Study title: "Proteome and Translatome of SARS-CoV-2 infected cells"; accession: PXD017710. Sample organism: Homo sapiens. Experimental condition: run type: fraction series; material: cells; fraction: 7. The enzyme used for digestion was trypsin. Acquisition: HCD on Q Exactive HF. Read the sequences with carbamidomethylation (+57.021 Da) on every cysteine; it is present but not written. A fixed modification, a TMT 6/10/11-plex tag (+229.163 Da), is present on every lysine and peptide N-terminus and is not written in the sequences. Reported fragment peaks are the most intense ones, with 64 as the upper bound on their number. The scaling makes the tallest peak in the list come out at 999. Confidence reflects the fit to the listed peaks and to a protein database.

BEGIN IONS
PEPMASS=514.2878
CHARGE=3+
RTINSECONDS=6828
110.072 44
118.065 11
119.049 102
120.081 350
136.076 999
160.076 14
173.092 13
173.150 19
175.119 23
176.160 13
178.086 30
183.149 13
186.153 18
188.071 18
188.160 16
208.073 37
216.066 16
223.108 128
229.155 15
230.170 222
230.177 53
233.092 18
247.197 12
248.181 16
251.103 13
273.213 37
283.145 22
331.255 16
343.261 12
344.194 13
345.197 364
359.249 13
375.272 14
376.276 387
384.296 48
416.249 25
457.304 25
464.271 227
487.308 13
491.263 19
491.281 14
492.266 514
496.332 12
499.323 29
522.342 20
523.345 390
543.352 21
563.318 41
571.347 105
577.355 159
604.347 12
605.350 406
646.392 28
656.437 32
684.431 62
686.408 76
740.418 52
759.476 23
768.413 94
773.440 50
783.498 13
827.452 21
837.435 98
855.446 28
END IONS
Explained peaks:
120.081 Imm-F
136.076 Imm-Y
223.108 YS-CO internal
230.170 tag ion
233.092 YS-H2O internal
251.103 YS internal
345.197 b1
359.249 y1-NH3
376.276 y1
464.271 a2
492.266 b2
523.345 y2
577.355 a3
605.350 b3
686.408 y3
740.418 a4
768.413 b4
773.440 y4
827.452 a5
837.435 b5-H2O
855.446 b5
Putative peptide: DFLYSYFK
Confidence: 0.99
PTMs: only the fixed ones | Molecular formula: C71[13C]8H111N11[15N]2O18 | Matched intensity: 80% | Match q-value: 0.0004 | From protein: Leukotriene A-4 hydrolase (LTA4H, P09960) | Position in protein: 427-434 | Taxon: Homo sapiens | Measured neutral mass: 1539.842 Da